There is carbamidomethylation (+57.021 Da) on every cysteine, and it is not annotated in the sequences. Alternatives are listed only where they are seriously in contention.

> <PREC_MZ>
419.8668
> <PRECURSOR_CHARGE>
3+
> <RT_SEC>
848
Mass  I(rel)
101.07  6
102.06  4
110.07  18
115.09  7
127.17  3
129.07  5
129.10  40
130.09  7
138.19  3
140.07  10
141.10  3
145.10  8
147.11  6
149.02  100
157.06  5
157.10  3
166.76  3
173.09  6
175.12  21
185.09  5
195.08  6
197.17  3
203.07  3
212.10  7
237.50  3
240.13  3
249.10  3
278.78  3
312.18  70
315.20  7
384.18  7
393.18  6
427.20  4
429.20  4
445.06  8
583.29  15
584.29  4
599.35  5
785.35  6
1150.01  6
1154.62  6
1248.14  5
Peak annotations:
| m/z | ion |
|---|---|
| 175.12 | y1 |
| 312.18 | y2 |
| 427.20 | y3 |
| 583.29 | y5 |
| 785.35 | y7 |
| 393.18 | y7²⁺ |
| 212.10 | b2-H2O |
| 384.18 | b4-H2O |
| 101.07 | a1 |
| 110.07 | immonium H |
Suggested sequence: QTTAASDGVDHR
Reliability: 90%
Could also be: n/a
Molecular formula: C49H80N18O21; Calculated monoisotopic mass: 1256.5745 Da; Mass error: +3.2 ppm; Matched intensity: 36%; Cleavages seen: 5 of 11; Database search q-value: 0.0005; Measured neutral mass: 1256.579 Da; Order not shown by the fragments: Q1-A5, S6-D7, G8-V9

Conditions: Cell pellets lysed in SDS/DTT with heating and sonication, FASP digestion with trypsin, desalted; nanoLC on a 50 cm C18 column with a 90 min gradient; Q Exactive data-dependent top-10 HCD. Sample details: material: cell pellet. Proteolytic enzyme: trypsin. These spectra were measured on Q Exactive.